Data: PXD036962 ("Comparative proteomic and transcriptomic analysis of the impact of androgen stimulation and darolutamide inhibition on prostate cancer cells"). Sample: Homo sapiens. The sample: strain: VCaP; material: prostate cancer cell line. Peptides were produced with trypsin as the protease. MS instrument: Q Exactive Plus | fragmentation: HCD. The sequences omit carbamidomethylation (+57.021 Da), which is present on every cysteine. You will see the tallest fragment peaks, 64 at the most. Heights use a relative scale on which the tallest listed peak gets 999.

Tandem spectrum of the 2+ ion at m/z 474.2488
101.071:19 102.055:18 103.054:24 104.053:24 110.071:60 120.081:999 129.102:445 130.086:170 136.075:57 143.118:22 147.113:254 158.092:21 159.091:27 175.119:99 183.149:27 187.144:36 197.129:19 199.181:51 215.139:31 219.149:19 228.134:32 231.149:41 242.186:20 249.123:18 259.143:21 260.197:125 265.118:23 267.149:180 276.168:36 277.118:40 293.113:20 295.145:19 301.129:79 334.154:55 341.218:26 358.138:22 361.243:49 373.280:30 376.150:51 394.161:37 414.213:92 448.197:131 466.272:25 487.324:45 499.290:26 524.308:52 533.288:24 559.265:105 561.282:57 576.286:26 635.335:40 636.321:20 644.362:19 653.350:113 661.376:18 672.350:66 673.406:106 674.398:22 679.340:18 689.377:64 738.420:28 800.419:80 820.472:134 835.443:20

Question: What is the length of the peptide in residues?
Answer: It contains 7 residues.

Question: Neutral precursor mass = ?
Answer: The neutral mass is 946.483 Da, from (m/z − 1.00728) × 2.

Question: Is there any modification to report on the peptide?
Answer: No modification to report.

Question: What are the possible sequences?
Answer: FFEYTLK
P(correct): 99%
Other possibilities: none close

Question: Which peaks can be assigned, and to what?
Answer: y1 (147.113), y2 (260.197), y3 (361.243), y4 (524.308), y5 (653.350), y6 (800.419), b2 (295.145), y1-H2O (129.102), y1-NH3 (130.086), y2-H2O (242.186), y5-H2O (635.335), y5-NH3 (636.321), a2 (267.149), internal TL-CO (187.144), internal TL-H2O (197.129), internal TL (215.139), internal FE-CO (249.123), internal YT (265.118), internal FE (277.118), internal EY (293.113), internal EYT-H2O (376.150), internal EYT (394.161), imm E (102.055), imm F (120.081), imm Y (136.075)
Apparently also in the isolation window: KFWNLIK [z=2] - b2 (276.168), y3 (373.280), y4 (487.324), y5 (673.406), b5 (689.377), y6 (820.472)